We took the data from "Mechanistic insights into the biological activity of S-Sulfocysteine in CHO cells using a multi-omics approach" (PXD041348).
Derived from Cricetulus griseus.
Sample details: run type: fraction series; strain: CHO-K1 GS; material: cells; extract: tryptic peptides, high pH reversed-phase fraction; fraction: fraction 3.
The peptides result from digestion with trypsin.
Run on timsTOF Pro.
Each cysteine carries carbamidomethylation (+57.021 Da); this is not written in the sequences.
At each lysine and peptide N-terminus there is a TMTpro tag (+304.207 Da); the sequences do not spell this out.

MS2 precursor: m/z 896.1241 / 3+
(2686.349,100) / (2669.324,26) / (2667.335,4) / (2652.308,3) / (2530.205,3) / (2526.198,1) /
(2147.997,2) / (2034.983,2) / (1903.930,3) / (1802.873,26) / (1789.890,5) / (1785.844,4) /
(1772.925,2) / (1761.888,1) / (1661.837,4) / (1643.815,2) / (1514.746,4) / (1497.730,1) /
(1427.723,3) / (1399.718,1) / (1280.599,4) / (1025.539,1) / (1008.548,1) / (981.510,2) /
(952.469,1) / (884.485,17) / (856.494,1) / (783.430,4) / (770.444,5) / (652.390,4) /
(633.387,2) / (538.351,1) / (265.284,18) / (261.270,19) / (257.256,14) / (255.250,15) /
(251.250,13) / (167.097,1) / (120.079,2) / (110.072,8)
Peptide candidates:
#1 NLTHNPPSDFSFQNMNSK (confidence 0.99)
Explained intensity: 61%
Bonds covered: 10 of 17
Protein match: non-specific serine/threonine protein kinase (Stk38l, G3I0W5)
Taxon: Cricetulus griseus
Precursor neutral mass: 2685.350 Da
Order not shown by the fragments: N1-T3, P6-F10, S17-K18
What each peak is:
2686.349	precursor
1802.873	y13
884.485	b5
110.072	immonium H
770.444	b4
1789.890	b13
652.390	y3
1785.844	y13-NH3
1514.746	b11
783.430	y4
1661.837	b12
1903.930	b14
1427.723	b10
120.079	immonium F
633.387	b3
2034.983	b15
1643.815	b12-H2O
952.469	b14²⁺
856.494	a5
1761.888	a13
538.351	y2
1497.730	b11-NH3
1025.539	y6